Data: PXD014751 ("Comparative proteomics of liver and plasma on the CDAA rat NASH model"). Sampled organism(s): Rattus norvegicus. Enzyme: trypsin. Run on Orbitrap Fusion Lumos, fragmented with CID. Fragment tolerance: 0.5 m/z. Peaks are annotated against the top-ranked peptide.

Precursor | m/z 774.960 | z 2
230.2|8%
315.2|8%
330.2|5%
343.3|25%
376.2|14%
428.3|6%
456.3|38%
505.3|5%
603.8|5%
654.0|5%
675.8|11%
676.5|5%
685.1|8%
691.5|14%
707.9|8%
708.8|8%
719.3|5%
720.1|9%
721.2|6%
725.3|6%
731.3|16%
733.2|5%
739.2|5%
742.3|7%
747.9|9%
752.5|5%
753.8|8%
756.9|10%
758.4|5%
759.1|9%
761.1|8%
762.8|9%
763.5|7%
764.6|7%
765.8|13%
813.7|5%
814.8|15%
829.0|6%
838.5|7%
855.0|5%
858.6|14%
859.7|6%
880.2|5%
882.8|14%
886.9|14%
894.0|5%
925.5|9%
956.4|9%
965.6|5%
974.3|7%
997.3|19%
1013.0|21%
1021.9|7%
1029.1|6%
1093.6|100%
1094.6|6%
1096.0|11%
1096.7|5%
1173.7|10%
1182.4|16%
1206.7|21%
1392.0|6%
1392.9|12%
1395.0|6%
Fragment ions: y7 1093.6, b2 456.3, b1 343.3, y8 1206.7, b6 858.6, y1 376.2, y3 691.5, precursor-H2O^2 765.8, b8 1173.7, y5 925.5, a1 315.2, y4 838.5, y7 isotope 1094.6, a2 428.3, b6 isotope 859.7, y8^2 603.8, y2 505.3
Interpretation: [TMT6plex]-LLPASFWEK[TMT6plex] (prob. 0.99)
Monoisotopic mass: 1547.9117 Da
Backbone bonds with an ion: 7 of 8
Precursor neutral mass: 1547.905 Da
Order taken from the database: P3-A4